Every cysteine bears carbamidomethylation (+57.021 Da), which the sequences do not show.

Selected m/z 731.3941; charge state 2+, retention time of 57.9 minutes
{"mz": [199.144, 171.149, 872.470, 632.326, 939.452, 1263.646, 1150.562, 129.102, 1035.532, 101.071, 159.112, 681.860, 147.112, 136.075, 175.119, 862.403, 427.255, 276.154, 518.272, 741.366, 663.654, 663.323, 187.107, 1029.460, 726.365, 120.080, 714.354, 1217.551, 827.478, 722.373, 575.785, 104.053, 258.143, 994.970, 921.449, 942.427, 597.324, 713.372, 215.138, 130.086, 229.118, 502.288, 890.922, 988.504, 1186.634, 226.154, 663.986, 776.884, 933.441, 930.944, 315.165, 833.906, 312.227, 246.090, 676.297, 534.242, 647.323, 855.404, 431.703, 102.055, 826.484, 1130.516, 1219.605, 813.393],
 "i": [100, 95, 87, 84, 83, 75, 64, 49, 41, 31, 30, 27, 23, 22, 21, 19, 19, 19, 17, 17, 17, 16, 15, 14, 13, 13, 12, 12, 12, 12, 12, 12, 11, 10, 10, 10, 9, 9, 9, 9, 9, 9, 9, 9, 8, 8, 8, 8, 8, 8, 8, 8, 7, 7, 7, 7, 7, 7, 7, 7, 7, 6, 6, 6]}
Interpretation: VVIDYPKLEEEK - 50%; VVIDYPKIEEEK - 50%
These differ only by I and L, which have the same mass.
Ion assignments (best match): 147.112: y1; 276.154: y2; 534.242: y4; 647.323: y5; 872.470: y7; 1035.532: y8; 518.272: y8++; 1150.562: y9; 575.785: y9++; 1263.646: y10; 632.326: y10++; 681.860: y11++; 199.144: b2; 312.227: b3; 427.255: b4; 1186.634: b10; 129.102: y1-H2O; 130.086: y1-NH3; 258.143: y2-H2O; 171.149: a2; 226.154: internal-PK; 229.118: internal-ID; 597.324: internal-PKLEE; 726.365: internal-PKLEEE; 102.055: immonium E; 136.075: immonium Y

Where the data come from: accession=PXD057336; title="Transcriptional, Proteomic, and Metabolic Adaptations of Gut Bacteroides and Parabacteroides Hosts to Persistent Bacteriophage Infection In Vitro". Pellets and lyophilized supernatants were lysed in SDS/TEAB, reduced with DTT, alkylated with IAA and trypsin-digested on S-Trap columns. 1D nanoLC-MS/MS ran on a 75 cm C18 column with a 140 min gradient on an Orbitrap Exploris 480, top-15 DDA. Proteins were digested with trypsin. The peptide ions were fragmented by HCD; the mass spectrometer was Orbitrap Exploris 480.